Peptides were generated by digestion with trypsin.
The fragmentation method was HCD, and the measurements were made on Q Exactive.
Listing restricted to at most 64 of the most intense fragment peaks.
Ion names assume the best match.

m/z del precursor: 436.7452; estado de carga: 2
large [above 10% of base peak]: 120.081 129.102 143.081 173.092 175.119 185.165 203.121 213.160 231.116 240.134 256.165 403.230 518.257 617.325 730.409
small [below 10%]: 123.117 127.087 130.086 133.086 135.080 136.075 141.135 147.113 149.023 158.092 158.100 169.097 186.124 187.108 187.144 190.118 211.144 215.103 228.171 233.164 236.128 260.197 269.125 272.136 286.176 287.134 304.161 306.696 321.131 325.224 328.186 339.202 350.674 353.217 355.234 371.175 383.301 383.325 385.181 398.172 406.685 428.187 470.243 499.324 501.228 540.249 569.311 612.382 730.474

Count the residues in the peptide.
The peptide is 7 residues long.

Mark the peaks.
175.12	y1 +R
304.16	y2 +E
403.23	y3 +V
518.26	y4 +D
617.33	y5 +V
730.41	y6 +L
143.08	b1 +(+43.01)-V
256.17	b2 +L
355.23	b3 +V
158.09	y1-NH3
287.13	y2-NH3
501.23	y4-NH3
228.17	a2
185.17	LV-CO internal
187.11	VD-CO internal
213.16	LV internal
215.10	VD internal
328.19	LVD internal

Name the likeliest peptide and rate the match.
(+43.01)-VLVDVER
Certainty: 85%

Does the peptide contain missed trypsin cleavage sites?
The peptide contains none.

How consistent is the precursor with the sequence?
The calculated m/z equals 436.7454; accordingly, the error equals -0.6 ppm.